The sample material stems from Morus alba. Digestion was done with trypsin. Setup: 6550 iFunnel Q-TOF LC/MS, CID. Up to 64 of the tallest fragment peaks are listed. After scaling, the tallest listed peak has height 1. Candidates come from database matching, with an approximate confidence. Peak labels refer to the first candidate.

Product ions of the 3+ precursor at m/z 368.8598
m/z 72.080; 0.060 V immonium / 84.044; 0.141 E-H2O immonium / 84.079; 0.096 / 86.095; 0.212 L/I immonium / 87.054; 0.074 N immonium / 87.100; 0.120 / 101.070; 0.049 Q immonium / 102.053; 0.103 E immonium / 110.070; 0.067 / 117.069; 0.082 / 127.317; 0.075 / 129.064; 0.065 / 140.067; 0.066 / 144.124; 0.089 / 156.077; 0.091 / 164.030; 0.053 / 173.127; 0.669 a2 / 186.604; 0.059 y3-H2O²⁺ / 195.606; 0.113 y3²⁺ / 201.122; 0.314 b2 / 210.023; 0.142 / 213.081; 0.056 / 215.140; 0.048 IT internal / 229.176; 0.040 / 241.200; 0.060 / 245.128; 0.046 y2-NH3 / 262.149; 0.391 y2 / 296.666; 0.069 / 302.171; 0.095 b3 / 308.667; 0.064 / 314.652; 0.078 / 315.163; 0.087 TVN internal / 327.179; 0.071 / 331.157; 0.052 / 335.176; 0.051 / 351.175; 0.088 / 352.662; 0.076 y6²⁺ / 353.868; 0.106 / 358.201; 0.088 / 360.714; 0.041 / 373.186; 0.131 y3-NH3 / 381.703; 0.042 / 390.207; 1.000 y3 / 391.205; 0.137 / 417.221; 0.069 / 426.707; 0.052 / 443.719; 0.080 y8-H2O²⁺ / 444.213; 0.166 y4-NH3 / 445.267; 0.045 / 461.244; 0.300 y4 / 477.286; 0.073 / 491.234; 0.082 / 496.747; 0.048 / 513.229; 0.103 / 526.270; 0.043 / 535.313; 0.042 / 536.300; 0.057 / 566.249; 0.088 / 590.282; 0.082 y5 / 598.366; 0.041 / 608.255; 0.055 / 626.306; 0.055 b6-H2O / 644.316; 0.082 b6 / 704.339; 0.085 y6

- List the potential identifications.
  1) SITVNEAQSR | very strong

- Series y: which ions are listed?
  y2, y3, y4, y5 and y6.

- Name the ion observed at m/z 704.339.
  m/z 704.339 is assigned as y6, that is, the last 6 residues (NEAQSR), charge 1+.